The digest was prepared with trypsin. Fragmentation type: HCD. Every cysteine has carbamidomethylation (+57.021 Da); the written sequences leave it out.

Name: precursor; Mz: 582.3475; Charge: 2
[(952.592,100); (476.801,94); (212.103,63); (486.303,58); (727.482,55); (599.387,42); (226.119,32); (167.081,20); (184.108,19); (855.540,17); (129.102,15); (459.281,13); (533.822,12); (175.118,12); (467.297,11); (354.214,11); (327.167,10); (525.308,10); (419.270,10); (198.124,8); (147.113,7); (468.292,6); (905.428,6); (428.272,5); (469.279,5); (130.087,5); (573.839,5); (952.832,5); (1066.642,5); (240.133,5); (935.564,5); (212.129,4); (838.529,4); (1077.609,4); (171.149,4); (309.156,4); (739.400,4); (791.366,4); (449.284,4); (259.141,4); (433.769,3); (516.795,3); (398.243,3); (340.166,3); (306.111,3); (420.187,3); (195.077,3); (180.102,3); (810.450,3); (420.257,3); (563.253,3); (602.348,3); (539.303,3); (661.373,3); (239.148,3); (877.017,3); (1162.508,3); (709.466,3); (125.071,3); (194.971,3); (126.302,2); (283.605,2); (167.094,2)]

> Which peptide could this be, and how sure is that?
PNPQKLPITR
Certainty: confident
Close rivals: n/a

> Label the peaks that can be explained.
175.118 = y1, 184.108 = a2, 195.077 = b2-NH3, 198.124 = internal-PQ-CO, 212.103 = b2, 226.119 = internal-PQ, 259.141 = y2-NH3, 309.156 = b3, 354.214 = internal-PQK, 419.270 = y7-H2O++, 420.187 = b4-NH3, 428.272 = y7++, 467.297 = internal-PQKL, 468.292 = y4-H2O, 469.279 = y4-NH3, 476.801 = y8++, 486.303 = y4, 525.308 = y9-NH3++, 533.822 = y9++, 573.839 = parent-NH3++, 599.387 = y5, 661.373 = b6-NH3, 709.466 = y6-H2O, 727.482 = y6, 855.540 = y7, 935.564 = y8-NH3, 952.592 = y8, 1066.642 = y9

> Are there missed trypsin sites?
1, located after K5.

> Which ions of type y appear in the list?
y1, y4, y5, y6, y7, y8 and y9.

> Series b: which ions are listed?
b2 and b3.

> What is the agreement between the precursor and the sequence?
Since the calculated m/z is 582.3484, the error works out to -1.5 ppm.